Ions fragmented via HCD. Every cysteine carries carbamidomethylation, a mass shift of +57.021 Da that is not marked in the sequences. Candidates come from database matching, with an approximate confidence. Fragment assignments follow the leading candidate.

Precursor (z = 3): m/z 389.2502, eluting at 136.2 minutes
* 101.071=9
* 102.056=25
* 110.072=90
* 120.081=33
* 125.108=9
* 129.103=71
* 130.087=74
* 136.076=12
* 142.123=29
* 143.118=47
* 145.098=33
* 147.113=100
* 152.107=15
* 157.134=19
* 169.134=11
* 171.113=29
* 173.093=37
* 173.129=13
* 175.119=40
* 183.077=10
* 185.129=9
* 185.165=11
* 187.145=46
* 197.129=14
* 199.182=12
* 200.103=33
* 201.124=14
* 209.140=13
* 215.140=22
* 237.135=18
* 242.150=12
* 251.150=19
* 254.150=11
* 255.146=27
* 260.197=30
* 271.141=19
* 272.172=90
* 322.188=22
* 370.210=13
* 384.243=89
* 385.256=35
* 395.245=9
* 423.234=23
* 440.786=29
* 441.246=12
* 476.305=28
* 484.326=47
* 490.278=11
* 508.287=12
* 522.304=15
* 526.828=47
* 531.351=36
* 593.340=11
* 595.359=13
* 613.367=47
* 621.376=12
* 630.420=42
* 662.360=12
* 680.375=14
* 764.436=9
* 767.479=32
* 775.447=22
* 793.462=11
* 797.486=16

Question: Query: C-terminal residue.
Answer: Lysine [K].

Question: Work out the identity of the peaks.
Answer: y(1) +K at 147.113; y(2) +I at 260.197; y(3)^2 +L at 187.145; y(5) +AS at 531.351; y(6) +V at 630.420; y(7) +H at 767.479; y(7)^2 at 384.243; y(8)^2 +L at 440.786; y(9)^2 +A at 476.305; y(10)^2 +T at 526.828; b(2) +LT at 215.140; b(8) at 793.462; y(1)-H2O at 129.103; y(1)-NH3 at 130.087; b(2)-H2O at 197.129; b(8)-H2O at 775.447; int. VA-CO at 143.118; int. TA-CO at 145.098; int. AL-CO at 157.134; int. VA at 171.113; int. TA at 173.093; int. SL-CO at 173.129; int. AL at 185.129; int. SL at 201.124; int. HV-CO at 209.140; int. HV at 237.135; int. LH at 251.150; int. ALH at 322.188; int. TALH at 423.234; H immonium at 110.072

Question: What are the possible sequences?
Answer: {"LTALHVASLIK": "99%"}

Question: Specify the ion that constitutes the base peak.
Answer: The ion observed at m/z 147.113 is y(1). It represents the last residue (K), charge 1+.

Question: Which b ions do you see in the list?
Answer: b2 and b8.

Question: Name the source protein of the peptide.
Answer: Aldehyde dehydrogenase 1A1 (ALDH1A1, P00352), residues 200 to 210.

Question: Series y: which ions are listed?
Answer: y1, y2, y3, y5, y6, y7, y8, y9 and y10.